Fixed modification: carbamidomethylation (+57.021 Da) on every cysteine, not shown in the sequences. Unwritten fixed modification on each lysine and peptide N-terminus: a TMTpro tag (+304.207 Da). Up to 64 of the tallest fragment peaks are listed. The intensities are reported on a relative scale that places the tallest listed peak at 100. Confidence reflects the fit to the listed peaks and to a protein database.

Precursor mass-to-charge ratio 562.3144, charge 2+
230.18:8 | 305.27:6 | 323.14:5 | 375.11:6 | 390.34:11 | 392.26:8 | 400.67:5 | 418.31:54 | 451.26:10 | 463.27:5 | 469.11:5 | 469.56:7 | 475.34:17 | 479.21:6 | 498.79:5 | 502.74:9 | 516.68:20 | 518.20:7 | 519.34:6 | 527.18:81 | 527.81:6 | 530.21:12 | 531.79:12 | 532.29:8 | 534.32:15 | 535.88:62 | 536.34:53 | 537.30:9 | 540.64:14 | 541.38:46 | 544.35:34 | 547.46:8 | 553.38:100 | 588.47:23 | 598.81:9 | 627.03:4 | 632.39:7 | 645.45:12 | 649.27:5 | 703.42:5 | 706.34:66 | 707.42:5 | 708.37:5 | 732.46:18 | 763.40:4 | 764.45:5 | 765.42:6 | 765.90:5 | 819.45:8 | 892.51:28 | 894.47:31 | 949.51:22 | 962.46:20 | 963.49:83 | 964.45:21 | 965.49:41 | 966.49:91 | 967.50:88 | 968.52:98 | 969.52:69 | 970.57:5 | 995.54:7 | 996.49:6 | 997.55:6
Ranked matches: {"LGLGSCGR": "high, 99%"}
Error: +0.2 ppm
Intensity explained: 31%
Residues whose order the peaks leave open: none
What each peak is:
- precursor-H2O++, 553.38
- y7+, 706.34
- b1+, 418.31
- y5+, 536.34
- b6+, 892.51
- b3+, 588.47
- b7+, 949.51
- b5+, 732.46
- b2+, 475.34
- b4+, 645.45
- a1+, 390.34
- y5+ 13C, 537.30
- y3+, 392.26
- y5-H2O+, 518.20
- y6-NH3+, 632.39
- y4+, 479.21
- y3-NH3+, 375.11
- y6+, 649.27
- y7+ 13C, 707.42

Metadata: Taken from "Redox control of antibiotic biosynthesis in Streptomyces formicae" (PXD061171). Organism: Streptomyces formicae. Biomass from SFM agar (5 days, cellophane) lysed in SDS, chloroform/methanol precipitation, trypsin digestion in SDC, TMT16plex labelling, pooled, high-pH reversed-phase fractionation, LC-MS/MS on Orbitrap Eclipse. Sample conditions: material: whole-cell biomass; medium: SFM agar; time: 5 days growth. Protease used: trypsin. The spectra come from Orbitrap Eclipse, and fragmentation was by CID. Expect fragment mass errors of up to 0.5 m/z.